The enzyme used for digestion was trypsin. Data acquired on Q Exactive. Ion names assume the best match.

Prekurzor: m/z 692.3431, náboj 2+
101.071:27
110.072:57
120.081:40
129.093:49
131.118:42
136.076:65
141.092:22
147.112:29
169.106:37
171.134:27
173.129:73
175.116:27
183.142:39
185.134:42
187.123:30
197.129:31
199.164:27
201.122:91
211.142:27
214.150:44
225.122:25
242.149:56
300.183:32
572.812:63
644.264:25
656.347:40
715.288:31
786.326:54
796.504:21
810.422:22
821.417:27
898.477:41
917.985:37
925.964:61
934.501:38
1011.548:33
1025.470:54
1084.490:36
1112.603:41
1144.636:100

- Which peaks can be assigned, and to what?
  147.112 y1+, 715.288 y6+, 786.326 y7+, 1084.490 y10+, 201.122 b2+, 173.129 a2+, 136.076 imm. Y

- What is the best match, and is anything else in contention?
  SLVANLAAANC[+45.9877]YK - 99%

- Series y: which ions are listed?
  y1, y6, y7 and y10.